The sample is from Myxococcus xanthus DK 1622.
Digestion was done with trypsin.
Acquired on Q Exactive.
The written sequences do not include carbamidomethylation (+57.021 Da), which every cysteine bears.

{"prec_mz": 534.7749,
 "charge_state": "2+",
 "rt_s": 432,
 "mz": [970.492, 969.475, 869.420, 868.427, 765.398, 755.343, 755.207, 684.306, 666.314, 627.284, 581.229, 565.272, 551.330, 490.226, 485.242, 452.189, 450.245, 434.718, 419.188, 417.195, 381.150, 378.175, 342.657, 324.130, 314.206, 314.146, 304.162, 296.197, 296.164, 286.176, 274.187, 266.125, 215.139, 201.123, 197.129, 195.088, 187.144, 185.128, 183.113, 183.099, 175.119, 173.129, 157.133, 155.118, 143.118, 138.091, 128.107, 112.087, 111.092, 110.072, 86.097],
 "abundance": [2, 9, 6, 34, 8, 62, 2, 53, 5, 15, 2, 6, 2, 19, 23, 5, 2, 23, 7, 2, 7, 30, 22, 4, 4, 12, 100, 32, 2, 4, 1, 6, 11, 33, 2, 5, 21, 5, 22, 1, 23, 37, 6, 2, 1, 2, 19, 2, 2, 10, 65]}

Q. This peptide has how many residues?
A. The peptide is 10 residues long.

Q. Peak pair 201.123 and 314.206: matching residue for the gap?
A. Observed 113.083, residue mass 113.084, matched to leucine or isoleucine (L/I).

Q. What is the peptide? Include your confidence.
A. VTLAGHADER
Confidence: 0.99

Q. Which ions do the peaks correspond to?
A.
86.10 immonium L/I
110.07 immonium H
112.09 immonium R-NH3
157.13 internal LA-CO
173.13 a2
175.12 y1
183.11 b2-H2O
185.13 internal LA
187.14 internal TL-CO
195.09 internal GH
197.13 internal TL-H2O
201.12 b2
215.14 internal TL
266.13 internal AGH
286.18 internal TLA
296.20 b3-H2O
304.16 y2
314.15 y5++
314.21 b3
324.13 internal HAD
342.66 y6++
378.18 y7++
381.15 internal GHAD
419.19 y3
434.72 y8++
485.24 y9++
490.23 y4
627.28 y5
684.31 y6
755.34 y7
868.43 y8
969.48 y9

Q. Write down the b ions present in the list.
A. b2 and b3.

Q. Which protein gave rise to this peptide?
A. OmpA family protein (MXAN_5152, Q1D218), residues 179 to 188.